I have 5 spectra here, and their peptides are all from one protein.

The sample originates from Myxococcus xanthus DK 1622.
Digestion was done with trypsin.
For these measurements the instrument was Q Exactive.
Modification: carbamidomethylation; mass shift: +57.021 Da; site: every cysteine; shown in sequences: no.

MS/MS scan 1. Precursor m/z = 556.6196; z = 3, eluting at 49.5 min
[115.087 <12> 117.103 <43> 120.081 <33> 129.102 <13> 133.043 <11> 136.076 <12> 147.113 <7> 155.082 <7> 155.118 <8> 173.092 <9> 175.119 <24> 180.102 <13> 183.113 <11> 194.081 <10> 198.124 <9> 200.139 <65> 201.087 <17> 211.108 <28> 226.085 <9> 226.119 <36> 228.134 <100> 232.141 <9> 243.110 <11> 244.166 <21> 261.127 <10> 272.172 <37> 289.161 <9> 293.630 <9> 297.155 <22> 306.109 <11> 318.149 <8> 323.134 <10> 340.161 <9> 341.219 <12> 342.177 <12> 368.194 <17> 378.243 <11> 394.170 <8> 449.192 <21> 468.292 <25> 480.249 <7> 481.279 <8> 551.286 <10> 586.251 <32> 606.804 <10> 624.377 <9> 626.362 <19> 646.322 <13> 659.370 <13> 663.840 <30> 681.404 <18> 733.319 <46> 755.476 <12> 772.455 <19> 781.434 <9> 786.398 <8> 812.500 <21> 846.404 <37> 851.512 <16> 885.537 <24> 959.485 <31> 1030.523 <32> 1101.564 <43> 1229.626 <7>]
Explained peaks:
175.12	y_1 +R
232.14	y_2 +G
289.16	y_3 +G
449.19	y_4 +C
586.25	y_5 +H
293.63	y_5^2
733.32	y_6 +F
846.40	y_7 +L
959.49	y_8 +L
480.25	y_8^2
1030.52	y_9 +A
1101.56	y_10 +A
551.29	y_10^2
1229.63	y_11 +Q
663.84	y_12^2 +P
228.13	b_2 +VQ
342.18	b_3 +N
606.80	y_11-NH3^2
211.11	b_2-NH3
200.14	a_2
198.12	internal PQ-CO
226.12	internal PQ
243.11	internal QN
297.16	internal PQA
340.16	internal QNP
368.19	internal PQAA
481.28	internal PQAAL
120.08	imm. F
133.04	imm. C(cam)
Candidates, best first:
1. VQNPQAALLFHCGGR (0.99)

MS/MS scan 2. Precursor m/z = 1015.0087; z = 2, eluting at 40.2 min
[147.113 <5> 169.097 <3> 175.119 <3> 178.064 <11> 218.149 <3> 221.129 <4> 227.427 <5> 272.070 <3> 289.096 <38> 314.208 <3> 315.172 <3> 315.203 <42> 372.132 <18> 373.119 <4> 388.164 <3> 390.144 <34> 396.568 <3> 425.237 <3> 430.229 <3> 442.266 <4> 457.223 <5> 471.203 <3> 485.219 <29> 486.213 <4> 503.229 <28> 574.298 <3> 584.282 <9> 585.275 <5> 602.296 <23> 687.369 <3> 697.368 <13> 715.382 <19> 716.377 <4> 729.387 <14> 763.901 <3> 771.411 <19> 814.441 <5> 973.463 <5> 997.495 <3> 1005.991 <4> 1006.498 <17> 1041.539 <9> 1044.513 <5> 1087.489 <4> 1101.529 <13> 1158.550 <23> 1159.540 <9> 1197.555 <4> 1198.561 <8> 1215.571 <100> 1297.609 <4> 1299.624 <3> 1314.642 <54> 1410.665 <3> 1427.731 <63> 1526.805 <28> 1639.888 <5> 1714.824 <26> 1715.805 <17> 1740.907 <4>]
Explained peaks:
147.11	y_1 +K
218.15	y_2 +A
315.20	y_3 +P
430.23	y_4 +D
771.41	y_7 +ANR
973.46	y_9 +SD
1044.51	y_10 +A
1101.53	y_11 +G
1158.55	y_12 +G
1215.57	y_13 +G
1314.64	y_14 +V
1427.73	y_15 +L
1526.81	y_16 +V
763.90	y_16^2
1639.89	y_17 +L
1740.91	y_18 +T
289.10	b_2 +CQ
390.14	b_3 +T
503.23	b_4 +L
602.30	b_5 +V
715.38	b_6 +L
814.44	b_7 +V
1714.82	b_17
1197.56	y_13-H2O
1297.61	y_14-NH3
272.07	b_2-NH3
372.13	b_3-H2O
373.12	b_3-NH3
485.22	b_4-H2O
584.28	b_5-H2O
585.28	b_5-NH3
697.37	b_6-H2O
574.30	a_5
1006.50	parent-NH3^2
169.10	internal PA
314.21	internal TLV
442.27	internal QTLV
Candidates, best first:
1. CQTLVLVGGGASDANRDPAK (0.99)

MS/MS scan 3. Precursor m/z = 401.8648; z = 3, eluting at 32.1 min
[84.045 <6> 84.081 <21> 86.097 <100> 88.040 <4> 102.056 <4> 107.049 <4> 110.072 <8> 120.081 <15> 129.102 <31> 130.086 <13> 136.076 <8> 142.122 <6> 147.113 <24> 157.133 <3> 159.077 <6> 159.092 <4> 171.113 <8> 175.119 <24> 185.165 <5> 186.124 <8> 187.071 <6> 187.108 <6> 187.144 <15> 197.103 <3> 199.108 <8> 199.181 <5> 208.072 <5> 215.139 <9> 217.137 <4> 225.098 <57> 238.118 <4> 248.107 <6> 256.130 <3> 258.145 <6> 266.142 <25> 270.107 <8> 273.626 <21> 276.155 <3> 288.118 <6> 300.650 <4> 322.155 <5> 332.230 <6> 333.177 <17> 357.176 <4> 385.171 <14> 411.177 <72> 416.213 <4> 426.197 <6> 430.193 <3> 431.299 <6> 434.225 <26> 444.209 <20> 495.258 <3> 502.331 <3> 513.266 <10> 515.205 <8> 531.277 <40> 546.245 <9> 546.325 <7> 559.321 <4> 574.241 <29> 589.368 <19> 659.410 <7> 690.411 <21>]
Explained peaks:
147.11	y_1 +K
276.16	y_2 +E
333.18	y_3 +G
434.23	y_4 +T
531.28	y_5 +P
266.14	y_5^2
225.10	b_2 +SH
411.18	b_3 +W
574.24	b_4 +Y
129.10	y_1-H2O
130.09	y_1-NH3
258.15	y_2-H2O
416.21	y_4-H2O
513.27	y_5-H2O
197.10	a_2
546.25	a_4
159.08	internal TG
171.11	internal PT-CO
187.07	internal GE
199.11	internal PT
238.12	internal PTG-H2O
256.13	internal PTG
270.11	internal TGE-H2O
288.12	internal TGE
385.17	internal PTGE
84.05	imm. E-H2O
84.08	imm. K-NH3
102.06	imm. E
110.07	imm. H
136.08	imm. Y
159.09	imm. W
Candidates, best first:
1. SHWYVPTGEK (0.99)

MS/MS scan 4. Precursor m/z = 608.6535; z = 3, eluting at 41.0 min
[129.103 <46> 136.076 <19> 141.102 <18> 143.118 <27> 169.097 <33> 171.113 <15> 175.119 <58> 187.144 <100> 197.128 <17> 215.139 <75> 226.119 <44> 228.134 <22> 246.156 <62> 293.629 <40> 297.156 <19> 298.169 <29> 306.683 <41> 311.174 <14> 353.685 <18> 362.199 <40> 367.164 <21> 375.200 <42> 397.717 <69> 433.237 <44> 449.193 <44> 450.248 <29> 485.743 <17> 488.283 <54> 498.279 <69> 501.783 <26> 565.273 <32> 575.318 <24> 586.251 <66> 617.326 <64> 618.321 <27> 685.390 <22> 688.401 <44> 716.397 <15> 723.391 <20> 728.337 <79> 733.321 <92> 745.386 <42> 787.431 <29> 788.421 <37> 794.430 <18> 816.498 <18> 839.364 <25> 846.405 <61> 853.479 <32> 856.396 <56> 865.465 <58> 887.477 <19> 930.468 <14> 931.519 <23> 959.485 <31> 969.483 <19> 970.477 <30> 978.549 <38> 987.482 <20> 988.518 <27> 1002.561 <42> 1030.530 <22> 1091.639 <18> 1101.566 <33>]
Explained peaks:
175.12	y_1 +R
449.19	y_4 +CGG
586.25	y_5 +H
293.63	y_5^2
733.32	y_6 +F
367.16	y_6^2
846.41	y_7 +L
959.49	y_8 +L
1030.53	y_9 +A
1101.57	y_10 +A
498.28	b_4
298.17	b_5^2 +P
723.39	b_6 +Q
362.20	b_6^2
794.43	b_7 +A
397.72	b_7^2
865.47	b_8 +A
433.24	b_8^2
978.55	b_9 +L
1091.64	b_10 +L
353.69	b_6-NH3^2
297.16	internal PQA
Candidates, best first:
1. RVQNPQAALLFHCGGR (0.99)
Apparently also in the isolation window: ITVDKDNTTIVDGAGGQQEIEAR (4+, m/z 608.31): b_2 215.14, y_2 246.16, y_3 375.20, y_4 488.28, y_5 617.33, y_6 745.39, y_8 930.47, y_9 987.48

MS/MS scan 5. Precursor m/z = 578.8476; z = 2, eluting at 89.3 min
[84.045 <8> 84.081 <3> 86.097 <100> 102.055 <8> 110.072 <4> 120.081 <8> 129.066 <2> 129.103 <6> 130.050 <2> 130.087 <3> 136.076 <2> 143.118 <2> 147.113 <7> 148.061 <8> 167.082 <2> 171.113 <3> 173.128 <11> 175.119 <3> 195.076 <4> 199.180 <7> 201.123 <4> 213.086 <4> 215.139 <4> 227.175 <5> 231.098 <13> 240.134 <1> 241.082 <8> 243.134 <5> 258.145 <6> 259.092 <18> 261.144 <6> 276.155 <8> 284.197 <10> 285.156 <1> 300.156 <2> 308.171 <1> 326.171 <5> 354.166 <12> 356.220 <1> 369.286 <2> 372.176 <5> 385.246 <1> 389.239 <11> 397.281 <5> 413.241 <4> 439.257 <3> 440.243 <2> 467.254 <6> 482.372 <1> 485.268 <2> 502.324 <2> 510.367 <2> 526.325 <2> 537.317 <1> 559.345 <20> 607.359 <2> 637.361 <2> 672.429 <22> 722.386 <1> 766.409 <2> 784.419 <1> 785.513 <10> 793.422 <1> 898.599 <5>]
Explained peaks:
147.11	y_1 +K
276.16	y_2 +E
389.24	y_3 +L
502.32	y_4 +I
559.35	y_5 +G
672.43	y_6 +L
785.51	y_7 +L
898.60	y_8 +L
259.09	b_2 +EE
372.18	b_3 +L
129.10	y_1-H2O
130.09	y_1-NH3
258.15	y_2-H2O
241.08	b_2-H2O
354.17	b_3-H2O
467.25	b_4-H2O
637.36	b_6-H2O
102.06	a_1
231.10	a_2
143.12	internal LG-CO
171.11	internal LG
199.18	internal LL-CO
215.14	internal EL-CO
227.18	internal LL
243.13	internal EL
284.20	internal LLG
356.22	internal ELL
397.28	internal LLLG
413.24	internal GILE
84.05	imm. E-H2O
84.08	imm. K-NH3
86.10	imm. L/I
Candidates, best first:
1. EELLLGILEK (0.99)

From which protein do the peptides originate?
FIST domain protein (MXAN_0734, Q1DEC3).

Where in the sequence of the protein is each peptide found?
EELLLGILEK (140-149), CQTLVLVGGGASDANRDPAK (150-169), SHWYVPTGEK (201-210), RVQNPQAALLFHCGGR (316-331), VQNPQAALLFHCGGR (317-331).

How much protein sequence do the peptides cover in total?
56 of 381 amino acid residues (15%).